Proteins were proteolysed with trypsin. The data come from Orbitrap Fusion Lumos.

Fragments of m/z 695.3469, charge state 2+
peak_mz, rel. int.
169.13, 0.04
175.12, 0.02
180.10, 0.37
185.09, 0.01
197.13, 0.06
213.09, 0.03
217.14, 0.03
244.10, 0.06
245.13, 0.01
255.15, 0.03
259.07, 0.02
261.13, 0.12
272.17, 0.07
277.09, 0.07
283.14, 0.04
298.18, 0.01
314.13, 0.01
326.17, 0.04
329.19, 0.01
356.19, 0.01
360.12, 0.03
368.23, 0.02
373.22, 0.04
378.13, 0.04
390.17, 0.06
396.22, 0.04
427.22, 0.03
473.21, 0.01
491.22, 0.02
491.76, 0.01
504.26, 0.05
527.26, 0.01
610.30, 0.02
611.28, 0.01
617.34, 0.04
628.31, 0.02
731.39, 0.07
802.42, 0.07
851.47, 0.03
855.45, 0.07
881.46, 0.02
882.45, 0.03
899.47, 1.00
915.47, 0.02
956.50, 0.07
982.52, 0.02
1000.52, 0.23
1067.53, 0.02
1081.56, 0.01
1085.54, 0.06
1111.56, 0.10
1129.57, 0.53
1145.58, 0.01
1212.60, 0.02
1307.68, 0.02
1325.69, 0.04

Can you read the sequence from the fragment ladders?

From precursor m/z 695.3469 and charge 2+, the neutral mass comes to 1388.679 Da.

y series (read from the C-terminus; start 19.018, water plus a proton):
y1 175.12: +156.10 = R
y2 272.17: +97.05 = P
y3 373.22: +101.05 = T
y4 504.26: +131.04 = M
y5 617.34: +113.08 = L/I
y6 731.39: +114.05 = N
y7 802.42: +71.03 = A
y8 899.47: +97.05 = P
y9 1000.52: +101.05 = T
y10 1129.57: +129.05 = E
From: last y ion; to: whole peptide (MH+); difference: 260.12 = a mass that would fit L/I + M(+15.99), or P + Y

b-ion ladder, read starting at the N-terminus, from a single proton (1.007):
b2 261.13: +260.12 = a mass that would fit L/I + M(+15.99), or P + Y
b3 390.17: +129.04 = E
b4 491.22: +101.05 = T

That gives (260.12 Da)ETPANLMTPR; these steps do not settle the rest. L stands for leucine or isoleucine, which have the same mass.

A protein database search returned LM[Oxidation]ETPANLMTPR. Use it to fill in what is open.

260.12 = LM[Oxidation] (calculated 260.119)
Calculated mass 1388.679 Da; observed 1388.679 Da.

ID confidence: very high
Annotation: 175.12 [y1], 197.13 [b2-CH4SO], 217.14 [int(LM-CO)], 245.13 [int(LM)], 255.15 [y2-NH3], 259.07 [int(M[Oxidation]E-H2O)], 261.13 [b2], 272.17 [y2], 277.09 [int(M[Oxidation]E)], 283.14 [int(PAN)], 326.17 [b3-CH4SO], 356.19 [y3-NH3], 360.12 [int(M[Oxidation]ET-H2O)], 373.22 [y3], 378.13 [int(M[Oxidation]ET)], 390.17 [b3], 396.22 [int(PANL)], 427.22 [b4-CH4SO], 473.21 [b4-H2O], 491.22 [b4], 491.76 [y9-H2O²⁺], 504.26 [y4], 527.26 [int(PANLM)], 617.34 [y5], 628.31 [int(PANLMT)], 731.39 [y6], 802.42 [y7], 881.46 [y8-H2O], 882.45 [y8-NH3], 899.47 [y8], 982.52 [y9-H2O], 1000.52 [y9], 1111.56 [y10-H2O], 1129.57 [y10], 1212.60 [y11-CH4SO]